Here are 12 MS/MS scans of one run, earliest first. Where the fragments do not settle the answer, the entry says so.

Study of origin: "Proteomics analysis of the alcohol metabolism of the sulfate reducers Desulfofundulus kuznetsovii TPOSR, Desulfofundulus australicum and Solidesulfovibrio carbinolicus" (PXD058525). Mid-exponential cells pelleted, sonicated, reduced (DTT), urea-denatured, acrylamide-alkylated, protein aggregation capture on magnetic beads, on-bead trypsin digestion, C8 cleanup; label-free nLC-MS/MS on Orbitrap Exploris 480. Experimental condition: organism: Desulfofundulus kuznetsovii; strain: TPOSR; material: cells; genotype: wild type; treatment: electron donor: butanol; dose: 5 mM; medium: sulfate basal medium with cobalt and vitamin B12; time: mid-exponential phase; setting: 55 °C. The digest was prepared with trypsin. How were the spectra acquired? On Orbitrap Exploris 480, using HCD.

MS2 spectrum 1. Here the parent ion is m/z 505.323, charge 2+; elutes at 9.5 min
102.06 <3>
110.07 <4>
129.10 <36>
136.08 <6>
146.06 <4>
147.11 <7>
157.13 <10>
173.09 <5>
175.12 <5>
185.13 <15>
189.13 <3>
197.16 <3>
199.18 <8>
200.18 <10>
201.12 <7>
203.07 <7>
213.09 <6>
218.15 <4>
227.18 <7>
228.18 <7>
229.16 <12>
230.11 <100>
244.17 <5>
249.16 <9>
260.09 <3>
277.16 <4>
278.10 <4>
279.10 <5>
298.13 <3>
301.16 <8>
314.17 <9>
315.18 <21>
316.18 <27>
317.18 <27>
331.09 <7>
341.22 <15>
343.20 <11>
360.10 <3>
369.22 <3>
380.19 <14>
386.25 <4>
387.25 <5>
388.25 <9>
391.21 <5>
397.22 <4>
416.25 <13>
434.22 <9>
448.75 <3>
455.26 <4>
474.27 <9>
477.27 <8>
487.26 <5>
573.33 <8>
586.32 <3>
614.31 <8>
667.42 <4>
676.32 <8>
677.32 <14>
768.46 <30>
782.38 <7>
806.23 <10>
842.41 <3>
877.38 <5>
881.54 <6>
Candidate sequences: {"KITLVNPPK": 0.90}
What each peak is: 129.10 is y1-H2O, 768.46 is y7, 341.22 is y3, 147.11 is y1, 881.54 is y8, 244.17 is y2, 455.26 is y4, 667.42 is y6

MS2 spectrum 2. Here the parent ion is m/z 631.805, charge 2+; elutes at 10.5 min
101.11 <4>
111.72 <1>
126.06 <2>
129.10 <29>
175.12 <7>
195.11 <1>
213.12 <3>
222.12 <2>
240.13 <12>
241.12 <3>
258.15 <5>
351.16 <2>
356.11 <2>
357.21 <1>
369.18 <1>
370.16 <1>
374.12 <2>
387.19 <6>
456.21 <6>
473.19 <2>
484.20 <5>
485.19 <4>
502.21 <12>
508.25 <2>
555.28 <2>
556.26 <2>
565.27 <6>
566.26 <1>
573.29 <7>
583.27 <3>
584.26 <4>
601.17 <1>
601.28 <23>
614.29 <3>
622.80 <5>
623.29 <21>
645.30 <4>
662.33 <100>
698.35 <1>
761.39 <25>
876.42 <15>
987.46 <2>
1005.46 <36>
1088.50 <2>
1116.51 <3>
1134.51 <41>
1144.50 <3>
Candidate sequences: {"KEEDVPGGFER": 0.99}
Protein match: Dissimilatory sulfite reductase alpha subunit (SAMN02745219_00872, A0A1M6D9M2)
What each peak is: 662.33 is y6, 1134.51 is y10, 1005.46 is y9, 761.39 is y7, 601.28 is b5, 623.29 is prec-NH3 2+, 876.42 is y8, 502.21 is b4, 240.13 is b2-H2O, 573.29 is a5, 175.12 is y1, 387.19 is b3, 565.27 is y5, 484.20 is b4-H2O, 622.80 is prec-H2O 2+, 258.15 is b2, 485.19 is b4-NH3, 645.30 is y6-NH3, 584.26 is b5-NH3, 101.11 is a1, 1116.51 is y10-H2O, 241.12 is b2-NH3, 583.27 is b5-H2O, 374.12 is internal EED, 987.46 is y9-H2O, 356.11 is internal EED-H2O, 508.25 is y4, 1088.50 is b10, 473.19 is internal EEDV, 370.16 is b3-NH3, 369.18 is b3-H2O

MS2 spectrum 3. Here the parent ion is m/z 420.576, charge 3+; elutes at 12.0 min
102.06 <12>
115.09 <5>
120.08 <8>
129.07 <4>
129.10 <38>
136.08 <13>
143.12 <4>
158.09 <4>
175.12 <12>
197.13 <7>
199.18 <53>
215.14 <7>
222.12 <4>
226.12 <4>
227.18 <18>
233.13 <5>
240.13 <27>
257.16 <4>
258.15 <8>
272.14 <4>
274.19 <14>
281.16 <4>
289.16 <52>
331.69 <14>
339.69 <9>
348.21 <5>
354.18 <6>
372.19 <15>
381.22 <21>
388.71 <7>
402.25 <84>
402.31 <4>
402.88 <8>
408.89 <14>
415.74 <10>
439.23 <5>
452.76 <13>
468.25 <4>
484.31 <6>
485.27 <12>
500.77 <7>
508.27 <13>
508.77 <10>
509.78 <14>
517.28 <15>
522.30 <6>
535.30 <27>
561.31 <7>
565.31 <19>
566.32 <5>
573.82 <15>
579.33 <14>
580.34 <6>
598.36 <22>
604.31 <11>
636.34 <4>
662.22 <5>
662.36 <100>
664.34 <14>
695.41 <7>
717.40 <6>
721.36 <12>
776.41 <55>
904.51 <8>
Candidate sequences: {"IIEKNPYLGGR": 0.99}
What each peak is: 662.36 is y6, 402.25 is y4, 776.41 is y7, 199.18 is a2, 289.16 is y3, 240.13 is internal EK-H2O, 598.36 is b5, 565.31 is y5, 227.18 is b2, 372.19 is internal EKN, 573.82 is y10 2+, 517.28 is y9 2+, 331.69 is y6 2+, 508.27 is y9-H2O 2+, 136.08 is immonium Y, 452.76 is y8 2+, 175.12 is y1, 485.27 is internal IEKN, 102.06 is immonium E, 508.77 is y9-NH3 2+, 339.69 is b6-NH3 2+, 258.15 is internal EK, 904.51 is y8, 695.41 is b6, 388.71 is y7 2+, 354.18 is internal EKN-H2O, 484.31 is b4, 580.34 is b5-H2O, 348.21 is b6 2+, 158.09 is y1-NH3, 272.14 is y3-NH3

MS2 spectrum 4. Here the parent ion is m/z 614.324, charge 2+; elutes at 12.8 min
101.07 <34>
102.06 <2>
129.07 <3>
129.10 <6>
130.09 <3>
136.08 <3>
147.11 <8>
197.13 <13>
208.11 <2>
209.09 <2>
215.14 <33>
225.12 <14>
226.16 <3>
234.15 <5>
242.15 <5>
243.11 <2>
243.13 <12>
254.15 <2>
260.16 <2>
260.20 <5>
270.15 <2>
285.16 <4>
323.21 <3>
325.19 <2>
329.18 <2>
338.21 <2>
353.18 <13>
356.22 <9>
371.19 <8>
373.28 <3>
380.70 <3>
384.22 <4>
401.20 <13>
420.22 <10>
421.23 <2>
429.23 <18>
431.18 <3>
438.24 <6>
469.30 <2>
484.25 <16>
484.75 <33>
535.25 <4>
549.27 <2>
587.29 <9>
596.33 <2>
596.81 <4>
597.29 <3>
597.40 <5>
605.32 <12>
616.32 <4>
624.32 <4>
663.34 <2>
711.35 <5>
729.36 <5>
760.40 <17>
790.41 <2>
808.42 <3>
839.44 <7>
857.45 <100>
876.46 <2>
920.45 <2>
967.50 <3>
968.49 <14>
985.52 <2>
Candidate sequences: {"EIQPPKDWSK": 0.99}
What each peak is: 857.45 is y7, 101.07 is immonium Q, 215.14 is a2, 484.75 is y8-NH3 2+, 429.23 is y7 2+, 760.40 is y6, 484.25 is y8-H2O 2+, 968.49 is y8-NH3, 225.12 is b2-H2O, 353.18 is b3-H2O, 605.32 is prec-H2O 2+, 243.13 is b2, 420.22 is y3, 147.11 is y1, 371.19 is b3, 839.44 is y7-H2O, 129.10 is y1-H2O, 438.24 is internal PPKD, 242.15 is internal IQ, 711.35 is internal PPKDWS, 234.15 is y2, 535.25 is y4, 624.32 is internal PPKDW, 967.50 is y8-H2O, 130.09 is y1-NH3, 380.70 is y6 2+, 323.21 is internal PPK, 808.42 is b7, 226.16 is internal PK, 985.52 is y8, 663.34 is y5, 102.06 is a1, 790.41 is b7-H2O

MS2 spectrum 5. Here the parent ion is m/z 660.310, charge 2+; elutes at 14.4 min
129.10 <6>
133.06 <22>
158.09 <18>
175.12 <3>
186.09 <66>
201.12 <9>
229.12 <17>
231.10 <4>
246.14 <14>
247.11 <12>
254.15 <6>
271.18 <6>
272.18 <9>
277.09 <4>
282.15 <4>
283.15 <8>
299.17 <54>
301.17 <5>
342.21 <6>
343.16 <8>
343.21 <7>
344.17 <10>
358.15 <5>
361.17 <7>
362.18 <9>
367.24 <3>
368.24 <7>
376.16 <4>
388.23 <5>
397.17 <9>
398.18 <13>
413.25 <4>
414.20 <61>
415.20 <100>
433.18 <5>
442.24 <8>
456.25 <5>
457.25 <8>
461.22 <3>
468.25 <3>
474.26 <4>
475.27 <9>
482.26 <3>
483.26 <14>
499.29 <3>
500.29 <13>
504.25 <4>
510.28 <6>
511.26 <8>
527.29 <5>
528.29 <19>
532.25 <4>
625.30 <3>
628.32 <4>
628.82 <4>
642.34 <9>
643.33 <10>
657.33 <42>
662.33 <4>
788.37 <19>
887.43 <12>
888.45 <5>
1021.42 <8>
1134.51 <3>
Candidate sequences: {"GVEM(+15.99)VMPGDNVR": 0.55, "anything else": 0.45}
What each peak is: 657.33 is y6, 788.37 is y7, 158.09 is y1-NH3, 887.43 is y8, 129.10 is a2, 433.18 is b4, 388.23 is y3, 628.82 is prec-CH4SO 2+ iso1, 628.32 is prec-CH4SO 2+, 532.25 is b5, 504.25 is a5, 175.12 is y1, 468.25 is b5-CH4SO

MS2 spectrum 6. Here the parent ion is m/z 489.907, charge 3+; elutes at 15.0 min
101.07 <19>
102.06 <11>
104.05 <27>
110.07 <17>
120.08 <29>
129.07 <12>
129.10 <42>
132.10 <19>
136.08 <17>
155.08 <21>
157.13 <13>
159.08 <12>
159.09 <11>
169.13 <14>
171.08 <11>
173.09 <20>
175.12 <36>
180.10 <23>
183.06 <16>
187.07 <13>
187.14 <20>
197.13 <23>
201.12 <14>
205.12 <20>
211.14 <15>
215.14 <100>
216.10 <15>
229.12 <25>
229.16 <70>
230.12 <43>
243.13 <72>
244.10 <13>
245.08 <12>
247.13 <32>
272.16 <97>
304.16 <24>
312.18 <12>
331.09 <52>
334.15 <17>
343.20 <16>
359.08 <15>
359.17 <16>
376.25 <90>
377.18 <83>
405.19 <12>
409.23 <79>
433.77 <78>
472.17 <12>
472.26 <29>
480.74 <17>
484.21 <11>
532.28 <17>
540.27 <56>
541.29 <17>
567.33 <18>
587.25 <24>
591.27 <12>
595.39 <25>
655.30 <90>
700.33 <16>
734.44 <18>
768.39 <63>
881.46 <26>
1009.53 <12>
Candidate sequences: {"TNDQQILDMPHR": 0.99}
What each peak is: 655.30 is y5, 409.23 is y3, 768.39 is y6, 540.27 is y4, 175.12 is y1, 104.05 is immonium M, 881.46 is y7, 587.25 is b5, 205.12 is y3 2+, 101.07 is immonium Q, 110.07 is immonium H, 700.33 is b6, 216.10 is b2, 312.18 is y2, 1009.53 is y8

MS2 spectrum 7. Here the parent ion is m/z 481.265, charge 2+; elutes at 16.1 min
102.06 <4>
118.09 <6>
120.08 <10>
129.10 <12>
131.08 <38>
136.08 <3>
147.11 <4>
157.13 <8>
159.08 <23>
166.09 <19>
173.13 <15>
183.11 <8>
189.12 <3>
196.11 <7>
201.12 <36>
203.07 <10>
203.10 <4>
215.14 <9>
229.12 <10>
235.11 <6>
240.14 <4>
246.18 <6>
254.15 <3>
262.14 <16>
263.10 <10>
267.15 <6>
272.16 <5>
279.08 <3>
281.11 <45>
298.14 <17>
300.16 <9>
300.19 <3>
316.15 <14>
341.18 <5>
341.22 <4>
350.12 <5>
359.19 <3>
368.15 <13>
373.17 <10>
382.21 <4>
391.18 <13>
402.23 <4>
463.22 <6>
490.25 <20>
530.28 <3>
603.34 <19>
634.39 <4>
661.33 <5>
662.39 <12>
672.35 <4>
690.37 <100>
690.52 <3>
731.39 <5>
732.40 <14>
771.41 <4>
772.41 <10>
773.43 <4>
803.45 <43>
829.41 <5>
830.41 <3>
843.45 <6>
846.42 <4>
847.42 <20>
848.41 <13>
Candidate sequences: {"SAISLVEDK": 0.99}
What each peak is: 690.37 is y6, 803.45 is y7, 131.08 is a2, 201.12 is internal IS, 159.08 is b2, 490.25 is y4, 603.34 is y5, 262.14 is y2, 173.13 is internal IS-CO, 391.18 is y3, 129.10 is y1-H2O, 373.17 is y3-H2O, 229.12 is internal VE, 183.11 is internal IS-H2O, 272.16 is b3, 341.18 is b4-H2O, 147.11 is y1, 672.35 is y6-H2O, 402.23 is y7 2+, 102.06 is immonium E, 254.15 is b3-H2O, 359.19 is b4

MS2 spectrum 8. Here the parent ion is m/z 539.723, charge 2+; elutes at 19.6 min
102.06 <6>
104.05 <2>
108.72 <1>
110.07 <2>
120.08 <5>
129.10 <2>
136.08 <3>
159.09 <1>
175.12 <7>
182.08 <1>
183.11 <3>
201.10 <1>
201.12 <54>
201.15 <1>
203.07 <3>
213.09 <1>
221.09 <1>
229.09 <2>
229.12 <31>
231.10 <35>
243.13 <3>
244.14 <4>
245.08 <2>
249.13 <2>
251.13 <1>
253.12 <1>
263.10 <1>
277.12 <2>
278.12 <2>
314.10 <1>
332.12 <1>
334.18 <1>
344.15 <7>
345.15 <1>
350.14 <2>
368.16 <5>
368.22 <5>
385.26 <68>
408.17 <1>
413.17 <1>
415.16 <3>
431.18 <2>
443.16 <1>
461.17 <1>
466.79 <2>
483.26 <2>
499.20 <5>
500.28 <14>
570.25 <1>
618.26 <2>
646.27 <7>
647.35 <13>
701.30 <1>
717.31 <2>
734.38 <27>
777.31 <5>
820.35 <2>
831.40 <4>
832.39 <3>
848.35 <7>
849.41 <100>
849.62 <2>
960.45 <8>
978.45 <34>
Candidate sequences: {"TEHMFMAPD": 0.80, "anything else": 0.20}
What each peak is: 231.10 is b2, 646.27 is b5, 848.35 is b7, 102.06 is immonium E, 120.08 is immonium F, 368.16 is b3, 777.31 is b6, 499.20 is b4, 415.16 is y4-H2O, 820.35 is a7, 110.07 is immonium H, 104.05 is immonium M, 213.09 is b2-H2O

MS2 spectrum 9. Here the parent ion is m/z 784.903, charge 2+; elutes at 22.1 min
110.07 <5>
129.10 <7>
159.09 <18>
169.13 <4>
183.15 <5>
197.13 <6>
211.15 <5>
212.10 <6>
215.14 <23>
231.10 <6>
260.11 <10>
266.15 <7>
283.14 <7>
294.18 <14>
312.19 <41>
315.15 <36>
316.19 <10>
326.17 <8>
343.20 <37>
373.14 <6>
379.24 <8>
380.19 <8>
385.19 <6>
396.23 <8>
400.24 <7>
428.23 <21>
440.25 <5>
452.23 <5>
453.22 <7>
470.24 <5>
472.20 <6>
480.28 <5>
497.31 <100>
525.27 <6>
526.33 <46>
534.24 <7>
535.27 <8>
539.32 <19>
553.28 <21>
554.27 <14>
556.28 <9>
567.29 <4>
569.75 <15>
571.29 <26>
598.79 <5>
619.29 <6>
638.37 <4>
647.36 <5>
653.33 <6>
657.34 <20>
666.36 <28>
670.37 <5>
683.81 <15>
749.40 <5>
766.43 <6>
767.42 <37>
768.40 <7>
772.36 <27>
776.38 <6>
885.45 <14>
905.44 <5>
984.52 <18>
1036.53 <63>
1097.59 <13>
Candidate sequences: {"EGGEVIVIPNAEGER": 0.60, "anything else": 0.40}
What each peak is: 772.36 is y7, 984.52 is y9, 885.45 is y8, 1097.59 is y10, 472.20 is b5, 776.38 is prec-NH3 2+, 373.14 is b4

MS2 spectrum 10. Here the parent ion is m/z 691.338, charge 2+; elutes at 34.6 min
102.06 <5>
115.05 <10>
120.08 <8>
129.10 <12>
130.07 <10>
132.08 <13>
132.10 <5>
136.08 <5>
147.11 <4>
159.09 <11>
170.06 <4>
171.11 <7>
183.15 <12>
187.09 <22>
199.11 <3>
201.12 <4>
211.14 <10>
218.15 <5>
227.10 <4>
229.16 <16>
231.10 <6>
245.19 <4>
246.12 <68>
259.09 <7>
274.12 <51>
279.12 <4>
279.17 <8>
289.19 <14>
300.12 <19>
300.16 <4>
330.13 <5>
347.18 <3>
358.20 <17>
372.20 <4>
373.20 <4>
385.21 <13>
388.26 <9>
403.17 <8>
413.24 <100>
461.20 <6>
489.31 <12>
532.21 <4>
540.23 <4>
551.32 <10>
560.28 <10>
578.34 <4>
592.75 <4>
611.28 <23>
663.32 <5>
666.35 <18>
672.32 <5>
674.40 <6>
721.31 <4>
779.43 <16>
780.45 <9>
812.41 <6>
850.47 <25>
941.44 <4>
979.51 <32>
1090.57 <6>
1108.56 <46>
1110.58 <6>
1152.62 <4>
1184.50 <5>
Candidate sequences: {"SWEEALDYVAAK": 0.99}
What each peak is: 246.12 is a2, 274.12 is b2, 1108.56 is y10, 979.51 is y9, 850.47 is y8, 666.35 is y6, 779.43 is y7, 289.19 is y3, 129.10 is y1-H2O, 159.09 is immonium W, 551.32 is y5, 388.26 is y4, 403.17 is b3, 259.09 is internal EE, 171.11 is internal VA, 231.10 is internal EE-CO, 330.13 is internal EEA, 218.15 is y2, 136.08 is immonium Y, 102.06 is immonium E, 147.11 is y1, 300.16 is internal ALD, 201.12 is y2-NH3, 532.21 is b4

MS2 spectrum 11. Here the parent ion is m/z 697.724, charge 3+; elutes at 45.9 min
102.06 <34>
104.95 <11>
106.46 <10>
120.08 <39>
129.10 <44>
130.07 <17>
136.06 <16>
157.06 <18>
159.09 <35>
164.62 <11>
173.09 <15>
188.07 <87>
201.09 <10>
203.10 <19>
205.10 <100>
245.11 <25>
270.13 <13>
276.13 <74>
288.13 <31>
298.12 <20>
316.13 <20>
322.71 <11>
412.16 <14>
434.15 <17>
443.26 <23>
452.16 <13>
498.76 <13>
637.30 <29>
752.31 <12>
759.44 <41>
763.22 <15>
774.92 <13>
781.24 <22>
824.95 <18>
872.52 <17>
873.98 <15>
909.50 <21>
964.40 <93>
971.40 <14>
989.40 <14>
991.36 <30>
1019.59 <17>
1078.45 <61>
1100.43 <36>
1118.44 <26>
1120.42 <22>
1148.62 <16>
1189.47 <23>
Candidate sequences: {"SGKAVVVTAEEFIDIVREK via the M+1 peak": 0.99}
What each peak is: 129.10 is y1-H2O, 759.44 is y6, 120.08 is immonium F, 102.06 is immonium E, 443.26 is b5, 909.50 is y16 2+, 1019.59 is y8, 872.52 is y7, 1148.62 is y9, 873.98 is y15 2+, 774.92 is y13 2+, 322.71 is y5 2+

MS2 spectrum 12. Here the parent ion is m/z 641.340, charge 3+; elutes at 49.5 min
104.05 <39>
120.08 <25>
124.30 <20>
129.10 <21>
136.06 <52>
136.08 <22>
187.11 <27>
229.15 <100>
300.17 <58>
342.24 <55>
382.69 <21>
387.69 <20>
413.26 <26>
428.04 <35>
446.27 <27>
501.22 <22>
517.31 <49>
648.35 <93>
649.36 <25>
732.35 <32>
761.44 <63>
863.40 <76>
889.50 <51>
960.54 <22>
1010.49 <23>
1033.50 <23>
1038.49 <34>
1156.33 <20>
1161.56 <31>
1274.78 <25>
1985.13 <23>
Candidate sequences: {"MREAMLMVAQLM(+15.99)ALAAR": 0.90}
Protein match: Uncharacterized protein, contains ferredoxin domain (SAMN02745218_02199, A0A1M5BHA6)
What each peak is: 648.35 is y6, 863.40 is b7, 761.44 is y7, 300.17 is y3-NH3, 889.50 is y8, 104.05 is immonium M, 732.35 is b6, 1161.56 is b10, 413.26 is y4-NH3, 1033.50 is b9, 960.54 is y9